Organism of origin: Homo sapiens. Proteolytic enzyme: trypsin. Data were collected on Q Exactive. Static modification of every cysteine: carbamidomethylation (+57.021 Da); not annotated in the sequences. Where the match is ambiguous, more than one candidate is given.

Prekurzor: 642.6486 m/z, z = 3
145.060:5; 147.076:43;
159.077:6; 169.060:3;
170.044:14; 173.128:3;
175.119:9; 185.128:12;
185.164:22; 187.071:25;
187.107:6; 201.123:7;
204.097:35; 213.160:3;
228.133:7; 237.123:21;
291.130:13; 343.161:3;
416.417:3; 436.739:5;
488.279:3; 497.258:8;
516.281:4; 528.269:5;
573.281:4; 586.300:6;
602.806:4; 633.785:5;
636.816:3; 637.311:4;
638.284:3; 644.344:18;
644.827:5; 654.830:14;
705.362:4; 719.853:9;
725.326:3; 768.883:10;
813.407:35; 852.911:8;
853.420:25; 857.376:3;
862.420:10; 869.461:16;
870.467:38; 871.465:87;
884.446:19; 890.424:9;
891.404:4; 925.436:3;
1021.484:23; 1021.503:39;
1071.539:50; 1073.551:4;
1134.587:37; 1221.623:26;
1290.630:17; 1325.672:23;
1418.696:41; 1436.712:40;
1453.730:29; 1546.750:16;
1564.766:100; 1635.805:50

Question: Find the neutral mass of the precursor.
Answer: First m/z − 1.00728, then × 3: 1924.924 Da.

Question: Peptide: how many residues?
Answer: Peptide length = 18 residues.

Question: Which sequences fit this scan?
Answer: RLLEGEDAHLSSQQASGQ (prob. 99%)

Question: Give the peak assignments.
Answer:
147.08,y1+
204.10,y2+
291.13,y3+
813.41,b7+
884.45,b8+
1021.50,b9+
1134.59,b10+
1221.62,b11+
654.83,b12++
1436.71,b13+
1564.77,b14+
1635.81,b15+
890.42,b17++
187.07,y2-NH3+
602.81,b11-NH3++
1290.63,b12-H2O+
1418.70,b13-H2O+
1546.75,b14-H2O+
852.91,b16-H2O++
145.06,int SG
159.08,int AS
173.13,int LS-CO
201.12,int LS

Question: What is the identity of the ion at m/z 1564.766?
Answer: The ion observed at m/z 1564.766 is b14+. It represents the first 14 residues (RLLEGEDAHLSSQQ), charge 1+.

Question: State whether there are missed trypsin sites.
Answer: The count is 1, after R1.